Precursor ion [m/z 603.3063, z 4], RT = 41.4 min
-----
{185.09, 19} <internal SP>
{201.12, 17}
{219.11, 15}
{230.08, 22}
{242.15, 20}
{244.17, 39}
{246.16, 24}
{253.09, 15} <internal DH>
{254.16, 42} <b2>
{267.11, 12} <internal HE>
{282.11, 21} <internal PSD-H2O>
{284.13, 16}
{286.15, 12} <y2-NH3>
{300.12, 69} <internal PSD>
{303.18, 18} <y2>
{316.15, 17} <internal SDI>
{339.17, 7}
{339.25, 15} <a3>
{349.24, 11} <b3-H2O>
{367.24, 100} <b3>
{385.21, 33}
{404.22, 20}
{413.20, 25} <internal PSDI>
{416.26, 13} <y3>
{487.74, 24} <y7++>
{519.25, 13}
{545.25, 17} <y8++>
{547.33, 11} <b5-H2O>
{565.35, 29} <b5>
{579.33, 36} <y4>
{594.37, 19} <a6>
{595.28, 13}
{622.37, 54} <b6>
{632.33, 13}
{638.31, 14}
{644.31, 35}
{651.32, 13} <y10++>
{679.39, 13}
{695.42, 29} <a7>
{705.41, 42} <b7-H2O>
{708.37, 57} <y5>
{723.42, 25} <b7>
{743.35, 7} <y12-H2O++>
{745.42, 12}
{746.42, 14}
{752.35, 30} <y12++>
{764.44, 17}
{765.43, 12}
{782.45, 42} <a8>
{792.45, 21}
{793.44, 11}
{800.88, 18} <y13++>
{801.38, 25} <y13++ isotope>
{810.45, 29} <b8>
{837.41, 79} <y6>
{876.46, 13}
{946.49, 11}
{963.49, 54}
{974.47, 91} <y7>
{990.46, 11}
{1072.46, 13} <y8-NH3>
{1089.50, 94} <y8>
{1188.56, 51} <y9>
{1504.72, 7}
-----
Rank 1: RPLPTGTSPSDIVDHEEYIQR 99%
Mods: none
Molecular formula: C104H164N30O36
Calculated monoisotopic mass: 2409.1925 Da
Share of listed intensity explained: 71%
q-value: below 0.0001
Protein: Cilia- and flagella-associated protein 206 (LMXM_36_6030, E9AU38)
Order not fixed by the main ion series: R1-P2, P4-T5, S10-D11, Q20-R21
Looks chimeric with: LQSMLIDTQR [z=2] - b2 242.15 | y3 404.22 | y4 519.25 | y5 632.33 | y6 745.42 | y7 876.46 | y8 963.49

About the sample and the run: Sampled organism(s): Leishmania mexicana MHOM/GT/2001/U1103. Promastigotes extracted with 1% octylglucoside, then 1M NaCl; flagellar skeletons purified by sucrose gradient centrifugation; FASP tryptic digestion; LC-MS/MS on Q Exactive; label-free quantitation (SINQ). Conditions of this sample: strain: MHOM/GT/2001/U1103 Cas9 T7; material: flagellar skeletons (axonemes) of promastigotes; genotype: parental (Cas9 T7); extract: detergent- and salt-insoluble flagellar skeleton fraction. Digest: trypsin. MS/MS on Q Exactive, fragmentation by HCD.